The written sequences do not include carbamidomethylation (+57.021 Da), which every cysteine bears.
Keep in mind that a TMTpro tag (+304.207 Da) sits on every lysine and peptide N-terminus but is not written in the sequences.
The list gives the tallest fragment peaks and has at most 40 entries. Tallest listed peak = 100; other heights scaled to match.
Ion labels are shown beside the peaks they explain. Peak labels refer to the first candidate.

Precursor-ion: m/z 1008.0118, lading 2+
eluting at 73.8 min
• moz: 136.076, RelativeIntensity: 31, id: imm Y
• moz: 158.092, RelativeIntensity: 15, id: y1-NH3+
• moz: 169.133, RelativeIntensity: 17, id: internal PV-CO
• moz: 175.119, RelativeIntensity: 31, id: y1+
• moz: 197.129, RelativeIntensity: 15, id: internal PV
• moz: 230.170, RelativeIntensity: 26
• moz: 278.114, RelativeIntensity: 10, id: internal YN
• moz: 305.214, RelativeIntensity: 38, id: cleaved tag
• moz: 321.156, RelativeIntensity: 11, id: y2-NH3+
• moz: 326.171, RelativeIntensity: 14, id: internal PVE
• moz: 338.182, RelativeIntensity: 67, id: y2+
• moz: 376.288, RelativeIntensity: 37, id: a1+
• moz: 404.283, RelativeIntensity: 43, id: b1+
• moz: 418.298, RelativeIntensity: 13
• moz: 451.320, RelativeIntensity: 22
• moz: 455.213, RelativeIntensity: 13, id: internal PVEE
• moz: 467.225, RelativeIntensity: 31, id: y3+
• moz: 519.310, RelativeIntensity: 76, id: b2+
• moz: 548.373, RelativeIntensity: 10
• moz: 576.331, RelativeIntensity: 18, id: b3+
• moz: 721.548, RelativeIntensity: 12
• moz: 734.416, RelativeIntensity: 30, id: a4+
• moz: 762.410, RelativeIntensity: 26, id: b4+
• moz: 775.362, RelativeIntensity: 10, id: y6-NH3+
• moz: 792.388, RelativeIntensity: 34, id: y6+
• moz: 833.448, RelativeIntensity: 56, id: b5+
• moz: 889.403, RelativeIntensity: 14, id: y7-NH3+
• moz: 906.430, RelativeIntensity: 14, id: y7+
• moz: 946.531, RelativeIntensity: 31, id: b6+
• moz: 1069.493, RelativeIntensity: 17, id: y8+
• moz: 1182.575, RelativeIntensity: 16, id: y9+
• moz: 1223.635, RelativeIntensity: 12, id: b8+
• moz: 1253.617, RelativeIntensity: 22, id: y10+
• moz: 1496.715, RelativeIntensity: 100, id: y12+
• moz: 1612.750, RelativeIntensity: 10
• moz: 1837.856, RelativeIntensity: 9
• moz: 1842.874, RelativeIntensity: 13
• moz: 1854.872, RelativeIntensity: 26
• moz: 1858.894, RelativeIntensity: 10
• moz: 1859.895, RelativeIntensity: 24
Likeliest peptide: VDGWAIYNPVEEYR
Confidence in the match: 0.99
Other candidates: none
Elemental formula: C87[13C]7H136N20[15N]2O27
Mass error: -1.5 ppm
Matched intensity: 83%
Bonds covered: 11 of 13
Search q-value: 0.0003
Protein: Myotubularin (Mtm1, Q6AXQ4)
Protein positions: 161-174
Neutral mass: 2014.009 Da

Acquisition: Sample organism: Rattus norvegicus. Sample conditions: material: whole brain. The proteins underwent trypsin digestion. Acquisition: HCD on Orbitrap Fusion.